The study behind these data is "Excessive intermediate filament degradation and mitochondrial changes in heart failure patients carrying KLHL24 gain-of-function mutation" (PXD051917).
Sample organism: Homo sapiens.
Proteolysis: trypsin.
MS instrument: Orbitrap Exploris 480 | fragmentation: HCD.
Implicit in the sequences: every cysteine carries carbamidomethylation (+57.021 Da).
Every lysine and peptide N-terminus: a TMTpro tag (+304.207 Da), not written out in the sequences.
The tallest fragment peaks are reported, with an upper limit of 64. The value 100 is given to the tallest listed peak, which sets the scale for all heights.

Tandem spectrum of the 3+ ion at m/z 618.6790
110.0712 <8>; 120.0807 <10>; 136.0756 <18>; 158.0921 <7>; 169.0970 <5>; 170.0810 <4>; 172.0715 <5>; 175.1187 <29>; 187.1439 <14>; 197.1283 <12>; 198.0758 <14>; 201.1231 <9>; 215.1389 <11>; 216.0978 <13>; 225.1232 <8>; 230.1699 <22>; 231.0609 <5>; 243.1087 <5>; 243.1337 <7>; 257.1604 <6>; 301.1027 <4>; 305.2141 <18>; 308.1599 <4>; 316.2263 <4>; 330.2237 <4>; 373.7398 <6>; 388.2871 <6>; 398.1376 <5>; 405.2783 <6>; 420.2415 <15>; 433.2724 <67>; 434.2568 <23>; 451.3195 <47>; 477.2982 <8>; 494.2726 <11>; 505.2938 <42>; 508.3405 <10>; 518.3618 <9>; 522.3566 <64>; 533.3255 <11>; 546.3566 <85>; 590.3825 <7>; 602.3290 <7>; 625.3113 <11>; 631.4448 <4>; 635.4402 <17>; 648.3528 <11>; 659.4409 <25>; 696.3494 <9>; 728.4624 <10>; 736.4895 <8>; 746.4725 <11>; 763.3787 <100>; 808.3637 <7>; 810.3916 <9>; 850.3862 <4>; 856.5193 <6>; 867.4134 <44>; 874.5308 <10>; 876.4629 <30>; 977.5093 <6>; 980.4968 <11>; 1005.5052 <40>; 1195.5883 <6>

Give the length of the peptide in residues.
It contains 14 residues.

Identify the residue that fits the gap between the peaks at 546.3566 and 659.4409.
Subtraction gives 113.0843, which matches the residue mass of leucine or isoleucine (L/I) (113.0841).

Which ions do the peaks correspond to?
{"y1": 175.1187, "y4": 494.2726, "y5": 625.3113, "y6": 696.3494, "y7": 810.3916, "y8": 867.4134, "y9": 980.4968, "y11": 1195.5883, "b1": 433.2724, "b2": 546.3566, "b3": 659.4409, "b4": 746.4725, "b5": 874.5308, "y1-NH3": 158.0921, "y2-NH3": 257.1604, "y8-NH3": 850.3862, "b4-H2O": 728.4624, "b5-H2O": 856.5193, "a1": 405.2783, "a2": 518.3618, "a3": 631.4448, "internal GNA": 243.1087, "Imm-Y": 136.0756, "whole tag": 305.2141}

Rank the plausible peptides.
QLISQIGNAMGYVR, 99%
Probable co-eluting peptide: DIDDLELTLAK (3+), giving y1 451.3195, y2 522.3566, b2 533.3255, y3 635.4402, b3 648.3528, y4 736.4895, b4 763.3787, b5 876.4629, b6 1005.5052